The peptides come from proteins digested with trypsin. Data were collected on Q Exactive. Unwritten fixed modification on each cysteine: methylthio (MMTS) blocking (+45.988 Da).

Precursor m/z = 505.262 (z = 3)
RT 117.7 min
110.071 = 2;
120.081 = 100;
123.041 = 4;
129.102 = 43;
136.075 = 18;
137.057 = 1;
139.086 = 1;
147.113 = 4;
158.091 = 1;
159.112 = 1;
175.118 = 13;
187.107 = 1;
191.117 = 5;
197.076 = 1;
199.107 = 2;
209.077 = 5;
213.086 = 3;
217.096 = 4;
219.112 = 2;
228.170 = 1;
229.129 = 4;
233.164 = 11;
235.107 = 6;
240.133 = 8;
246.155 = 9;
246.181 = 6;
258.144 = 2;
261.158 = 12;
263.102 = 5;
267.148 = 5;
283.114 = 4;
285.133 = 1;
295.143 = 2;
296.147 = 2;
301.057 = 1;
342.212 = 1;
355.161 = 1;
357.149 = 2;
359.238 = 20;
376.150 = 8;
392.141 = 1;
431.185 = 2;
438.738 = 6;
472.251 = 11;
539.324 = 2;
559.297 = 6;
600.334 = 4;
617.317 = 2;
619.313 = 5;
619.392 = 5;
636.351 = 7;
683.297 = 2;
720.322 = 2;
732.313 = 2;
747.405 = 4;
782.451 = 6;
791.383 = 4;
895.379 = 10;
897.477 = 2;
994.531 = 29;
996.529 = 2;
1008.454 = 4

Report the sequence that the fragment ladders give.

The precursor m/z of 505.262 at charge 3+ translates to a neutral mass of 1512.764 Da.

Series: y; read from: C-terminus; start: water plus a proton (19.018):
y1 175.118: +156.100 = R
y2 246.155: +71.037 = A
y3 359.238: +113.083 = L/I
y5 619.392: +260.154 = a mass that would fit F + L/I
y6 782.451: +163.059 = Y
y7 897.477: +115.026 = D
y8 994.531: +97.054 = P
Difference between MH+ and the last y ion: 519.24 = a gap, left open

b-ion series, N-terminus onward, starting at 1.007 (a proton):
b2 263.102: +262.095 = a mass that would fit C(+45.99) + L/I, or D + F, or M + M
b3 392.141: +129.039 = E
b? 732.313: +340.172 = a gap, left open
b? 895.379: +163.066 = Y
b? 1008.454: +113.075 = L/I

Between the cleavages of b 392.141 and y 994.531, by the precursor mass: 128.11 = K
Between the cleavages of b 1008.454 and y 359.238, by the precursor mass: 147.09 = F

From these steps alone: [gap 262.095]EKPDYLFLAR. I and L are not distinguished.

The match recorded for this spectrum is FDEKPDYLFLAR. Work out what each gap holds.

- FD: calculated 262.095, observed 262.095
Peptide mass: 1512.761 Da (calculated).

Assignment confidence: firm
What each peak is: 120.08: F immonium; 994.53: y8+; 359.24: y3+; 136.08: Y immonium; 175.12: y1+; 261.16: int. LF; 233.16: int. LF-CO; 895.38: b7+; 246.16: y2+; 240.13: int. EK-H2O; 376.15: int. PDY; 235.11: a2+; 782.45: y6+; 263.10: b2+; 619.39: y5+; 1008.45: b8+; 229.13: y2-NH3+; 213.09: int. PD; 732.31: b6+; 897.48: y7+; 258.14: int. EK; 158.09: y1-NH3+; 342.21: y3-NH3+; 392.14: b3+